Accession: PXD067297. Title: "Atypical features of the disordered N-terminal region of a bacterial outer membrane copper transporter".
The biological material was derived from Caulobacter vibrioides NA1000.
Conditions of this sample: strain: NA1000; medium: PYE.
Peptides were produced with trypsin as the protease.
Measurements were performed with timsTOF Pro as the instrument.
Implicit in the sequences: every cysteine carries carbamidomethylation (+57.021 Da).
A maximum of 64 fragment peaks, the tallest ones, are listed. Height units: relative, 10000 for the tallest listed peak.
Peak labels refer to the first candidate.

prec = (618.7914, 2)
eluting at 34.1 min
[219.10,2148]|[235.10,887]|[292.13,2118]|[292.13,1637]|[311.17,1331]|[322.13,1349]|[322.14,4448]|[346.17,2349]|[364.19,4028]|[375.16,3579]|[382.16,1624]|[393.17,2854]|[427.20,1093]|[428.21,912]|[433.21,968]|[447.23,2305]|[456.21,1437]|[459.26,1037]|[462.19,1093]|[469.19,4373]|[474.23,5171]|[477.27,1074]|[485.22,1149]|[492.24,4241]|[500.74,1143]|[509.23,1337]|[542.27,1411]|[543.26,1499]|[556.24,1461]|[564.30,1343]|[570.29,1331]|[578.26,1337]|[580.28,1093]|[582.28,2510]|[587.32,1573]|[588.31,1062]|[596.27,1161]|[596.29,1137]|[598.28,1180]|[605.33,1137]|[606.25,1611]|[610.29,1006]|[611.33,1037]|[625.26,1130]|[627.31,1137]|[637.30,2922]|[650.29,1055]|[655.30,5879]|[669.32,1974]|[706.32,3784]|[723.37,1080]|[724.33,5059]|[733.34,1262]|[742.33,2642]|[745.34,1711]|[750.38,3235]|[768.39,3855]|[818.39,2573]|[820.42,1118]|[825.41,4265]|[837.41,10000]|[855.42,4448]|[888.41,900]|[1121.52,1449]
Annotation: 219.10 y2 | 292.13 b2 | 322.14 internal-SYA | 346.17 internal-TVY-H2O | 364.19 internal-TVY | 375.16 b3-H2O | 382.16 y3 | 393.17 b3 | 469.19 y4 | 474.23 b4-H2O | 477.27 internal-TVYI | 492.24 b4 | 582.28 y5 | 610.29 precursor-NH3^2+ | 627.31 a5 | 637.30 b5-H2O | 655.30 b5 | 745.34 y6 | 750.38 b6-H2O | 768.39 b6 | 837.41 b7-H2O | 855.42 b7
Possible sequences:
1) YQTVYISYAE	confident, 99%
Mass error: -2.2 ppm; Matched intensity: 53%; Bond coverage: 7 of 9; From protein: TonB-dependent receptor (CCNA_00210, A0A0H3C4Q2); Location: 565-574; Specificity: one end was not made by the enzyme